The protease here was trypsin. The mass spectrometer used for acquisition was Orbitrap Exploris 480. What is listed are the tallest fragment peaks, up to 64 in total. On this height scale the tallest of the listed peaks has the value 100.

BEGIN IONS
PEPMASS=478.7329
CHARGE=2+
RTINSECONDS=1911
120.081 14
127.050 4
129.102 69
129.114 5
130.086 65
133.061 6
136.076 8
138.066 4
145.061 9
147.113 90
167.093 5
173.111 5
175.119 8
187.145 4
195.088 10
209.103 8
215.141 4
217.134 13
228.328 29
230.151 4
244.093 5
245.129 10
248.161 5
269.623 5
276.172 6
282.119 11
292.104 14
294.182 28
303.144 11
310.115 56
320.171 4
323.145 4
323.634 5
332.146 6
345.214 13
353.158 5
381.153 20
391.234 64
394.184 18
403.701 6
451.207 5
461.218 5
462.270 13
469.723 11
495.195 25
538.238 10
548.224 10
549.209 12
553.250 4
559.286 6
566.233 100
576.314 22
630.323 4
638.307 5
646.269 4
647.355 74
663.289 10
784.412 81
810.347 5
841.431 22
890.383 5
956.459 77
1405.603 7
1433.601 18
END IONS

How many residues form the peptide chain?
A total of 9 residues.

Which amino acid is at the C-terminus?
Lysine (K)

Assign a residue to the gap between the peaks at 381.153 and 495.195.
The gap comes to 114.042. The residue that fits is asparagine (N), residue mass 114.043.

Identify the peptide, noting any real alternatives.
DGHANAPFK
ID confidence: confident

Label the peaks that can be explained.
b6 = 566.233; y1 = 147.113; y7 = 784.412; precursor = 956.459; y6 = 647.355; y1-H2O = 129.102; y1-NH3 = 130.086; y3 = 391.234; b3 = 310.115; y2 = 294.182; b5 = 495.195; y8 = 841.431; y5 = 576.314; b4 = 381.153; HANA internal = 394.184; b3-H2O = 292.104; imm F = 120.081; y4 = 462.270; PF-CO internal = 217.134; b6-NH3 = 549.209; precursor-H2O(2+) = 469.723; a3 = 282.119; b7 = 663.289; b6-H2O = 548.224; a6 = 538.238; GH internal = 195.088; PF internal = 245.129; a2 = 145.061; HA internal = 209.103; b7(2+) = 332.146; y5-NH3 = 559.286; y2-H2O = 276.172; b8 = 810.347; GH-CO internal = 167.093; b7-NH3(2+) = 323.634; a4 = 353.158; b7-H2O(2+) = 323.145; y6-NH3 = 630.323

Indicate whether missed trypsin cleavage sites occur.
It has none.

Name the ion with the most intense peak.
Ion: b6. m/z: 566.233. Corresponds to the first 6 residues (DGHANA), charge 1+.